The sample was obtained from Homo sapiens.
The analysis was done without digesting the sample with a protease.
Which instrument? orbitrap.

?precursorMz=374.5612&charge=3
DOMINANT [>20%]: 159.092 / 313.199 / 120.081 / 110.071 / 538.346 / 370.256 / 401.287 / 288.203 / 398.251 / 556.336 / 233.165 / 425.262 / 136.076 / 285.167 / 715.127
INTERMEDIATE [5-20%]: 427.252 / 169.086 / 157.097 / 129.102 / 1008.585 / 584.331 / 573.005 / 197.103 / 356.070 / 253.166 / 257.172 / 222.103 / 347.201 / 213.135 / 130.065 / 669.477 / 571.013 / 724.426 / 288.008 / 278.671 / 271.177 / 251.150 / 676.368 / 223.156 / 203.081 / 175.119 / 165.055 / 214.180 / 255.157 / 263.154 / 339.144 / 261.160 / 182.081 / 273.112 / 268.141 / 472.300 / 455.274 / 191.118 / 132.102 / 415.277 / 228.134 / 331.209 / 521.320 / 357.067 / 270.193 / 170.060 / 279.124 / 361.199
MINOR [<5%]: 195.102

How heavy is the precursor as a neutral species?
The calculation (m/z − 1.00728) × 3 returns 1120.662 Da.

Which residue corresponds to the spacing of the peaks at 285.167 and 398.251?
The interval measures 113.084 and matches leucine or isoleucine (L/I), residue mass 113.084.

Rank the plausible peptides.
GRALWHLRL, probability 0.99

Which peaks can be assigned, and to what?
[(110.07, "imm. H"), (132.10, "y1"), (159.09, "imm. W"), (191.12, "b4-NH3^2"), (197.10, "b2-NH3"), (223.16, "internal-HL-CO"), (251.15, "internal-HL"), (257.17, "a3"), (261.16, "y4-NH3^2"), (268.14, "b3-NH3"), (270.19, "y2-H2O"), (271.18, "y2-NH3"), (285.17, "b3"), (288.20, "y2"), (361.20, "b6^2"), (370.26, "a4"), (398.25, "b4"), (401.29, "y3"), (521.32, "y4-NH3"), (538.35, "y4"), (556.34, "a5"), (584.33, "b5"), (724.43, "y5")]

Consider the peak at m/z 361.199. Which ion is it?
Identity of m/z 361.199: b6^2 - the first 6 residues (GRALWH), charge 2+.

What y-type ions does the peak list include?
y1, y2, y3, y4 and y5.